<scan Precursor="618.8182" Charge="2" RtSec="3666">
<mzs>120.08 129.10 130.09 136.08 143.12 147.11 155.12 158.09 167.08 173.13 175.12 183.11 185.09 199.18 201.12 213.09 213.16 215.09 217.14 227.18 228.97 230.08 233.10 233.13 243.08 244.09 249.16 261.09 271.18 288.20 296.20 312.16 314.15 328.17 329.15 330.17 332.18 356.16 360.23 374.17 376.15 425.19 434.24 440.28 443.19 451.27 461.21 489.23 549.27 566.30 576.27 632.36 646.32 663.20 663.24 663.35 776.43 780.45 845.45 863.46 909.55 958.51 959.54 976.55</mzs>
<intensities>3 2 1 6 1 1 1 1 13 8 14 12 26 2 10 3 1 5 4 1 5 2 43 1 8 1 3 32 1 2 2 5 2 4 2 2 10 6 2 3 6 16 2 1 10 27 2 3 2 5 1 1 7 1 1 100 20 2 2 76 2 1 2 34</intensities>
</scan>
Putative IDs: {"EMISLPDYIR": "99%"}
Calculated monoisotopic mass: 1235.6220 Da
Mass error: -0.1 ppm
Bonds covered: 8 of 9
Neutral mass: 1235.622 Da
Residues the ladder does not order: E1-M2
Peak annotations: [(175.12, "y1"), (288.20, "y2"), (451.27, "y3"), (566.30, "y4"), (663.35, "y5"), (332.18, "y5++"), (776.43, "y6"), (863.46, "y7"), (976.55, "y8"), (261.09, "b2"), (374.17, "b3"), (158.09, "y1-NH3"), (271.18, "y2-NH3"), (434.24, "y3-NH3"), (549.27, "y4-NH3"), (646.32, "y5-NH3"), (845.45, "y7-H2O"), (243.08, "b2-H2O"), (356.16, "b3-H2O"), (443.19, "b4-H2O"), (233.10, "a2"), (173.13, "IS-CO internal"), (183.11, "IS-H2O internal"), (185.09, "PD-CO internal"), (201.12, "IS internal"), (213.09, "PD internal"), (376.15, "PDY internal"), (489.23, "LPDY internal"), (136.08, "imm Y")]

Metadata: Recorded for this sample: organism: Metallosphaera javensis and Candidatus Micrarchaeota ARM-1; material: whole cells; treatment: co-culture with symbiont ARM-1. Digestion protease: trypsin. Measured on Orbitrap Exploris 480 (HCD).